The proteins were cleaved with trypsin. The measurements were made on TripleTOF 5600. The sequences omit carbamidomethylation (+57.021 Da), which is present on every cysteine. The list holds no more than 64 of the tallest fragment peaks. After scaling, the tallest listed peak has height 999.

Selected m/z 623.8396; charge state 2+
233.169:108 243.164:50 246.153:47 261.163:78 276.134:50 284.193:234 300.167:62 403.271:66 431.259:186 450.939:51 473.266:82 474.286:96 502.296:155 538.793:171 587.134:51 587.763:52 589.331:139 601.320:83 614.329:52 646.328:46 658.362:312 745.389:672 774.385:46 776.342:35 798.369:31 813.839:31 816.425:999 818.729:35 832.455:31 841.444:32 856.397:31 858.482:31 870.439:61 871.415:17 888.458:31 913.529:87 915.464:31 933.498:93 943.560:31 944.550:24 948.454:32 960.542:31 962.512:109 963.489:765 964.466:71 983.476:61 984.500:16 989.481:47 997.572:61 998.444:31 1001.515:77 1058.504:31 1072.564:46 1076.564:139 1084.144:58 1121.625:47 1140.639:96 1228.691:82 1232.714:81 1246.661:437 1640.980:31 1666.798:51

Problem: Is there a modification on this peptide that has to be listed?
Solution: None.

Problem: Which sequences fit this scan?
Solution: GLLFASGQNLAR
Estimated probability: 99%

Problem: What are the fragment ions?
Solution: y2 246.153; b3 284.193; a4 403.271; b4 431.259; y4 473.266; b5 502.296; y10²⁺ 538.793; b6 589.331; y5 601.320; b7 646.328; y6 658.362; y7 745.389; b8 774.385; y8 816.425; b9-H2O 870.439; b9-NH3 871.415; b9 888.458; y9 963.489; b10-NH3 984.500; b10 1001.515; b11 1072.564; y10 1076.564; precursor 1246.661

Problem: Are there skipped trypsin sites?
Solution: Count: 0.

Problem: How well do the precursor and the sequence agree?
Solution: Taking 623.8488 as the calculated m/z, the error equals -14.7 ppm.